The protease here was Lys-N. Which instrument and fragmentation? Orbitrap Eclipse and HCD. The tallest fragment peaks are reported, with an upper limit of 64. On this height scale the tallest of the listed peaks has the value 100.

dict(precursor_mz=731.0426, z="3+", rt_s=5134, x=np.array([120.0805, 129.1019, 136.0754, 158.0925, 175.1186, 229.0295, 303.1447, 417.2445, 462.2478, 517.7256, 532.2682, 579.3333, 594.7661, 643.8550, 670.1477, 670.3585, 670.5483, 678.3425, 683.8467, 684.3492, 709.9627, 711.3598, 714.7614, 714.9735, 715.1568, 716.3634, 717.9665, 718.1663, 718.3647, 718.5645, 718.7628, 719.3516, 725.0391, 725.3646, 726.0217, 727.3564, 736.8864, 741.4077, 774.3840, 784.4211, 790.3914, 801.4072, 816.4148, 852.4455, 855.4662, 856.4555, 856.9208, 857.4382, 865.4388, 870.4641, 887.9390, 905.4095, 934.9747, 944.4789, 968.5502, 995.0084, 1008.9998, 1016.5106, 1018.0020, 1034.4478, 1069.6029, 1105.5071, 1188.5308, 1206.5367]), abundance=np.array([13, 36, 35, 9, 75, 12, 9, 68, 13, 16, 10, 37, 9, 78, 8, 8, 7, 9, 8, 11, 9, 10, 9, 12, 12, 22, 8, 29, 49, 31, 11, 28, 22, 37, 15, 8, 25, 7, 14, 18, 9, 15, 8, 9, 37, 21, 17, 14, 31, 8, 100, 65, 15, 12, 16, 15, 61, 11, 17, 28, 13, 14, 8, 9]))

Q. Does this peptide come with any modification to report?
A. Nope.

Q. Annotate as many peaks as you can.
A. 887.9390: b16^2; 643.8550: y11^2; 175.1186: y1; 417.2445: y3; 905.4095: b8; 1008.9998: b18^2; 855.4662: y7-NH3; 579.3333: y10^2; 725.3646: precursor-NH3^3; 136.0754: imm Y; 865.4388: y15^2; 719.3516: b6; 1034.4478: b9; 736.8864: y13^2; 725.0391: precursor-H2O^3; 856.9208: y15-NH3^2; 517.7256: b9^2; 968.5502: y8-NH3; 801.4072: y14^2; 934.9747: y16-NH3^2; 462.2478: b4; 1069.6029: y9-NH3; 944.4789: b17^2; 1016.5106: y17-NH3^2; 532.2682: y4; 1206.5367: b11; 594.7661: b11-H2O^2; 158.0925: y1-NH3; 1188.5308: b11-H2O

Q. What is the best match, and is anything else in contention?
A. {"AAYRQEADEATLARLDLER": "99%"}

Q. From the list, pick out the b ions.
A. b4, b6, b8, b9, b11, b16, b17 and b18.

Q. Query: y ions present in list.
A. y1, y3, y4, y10, y11, y13, y14 and y15.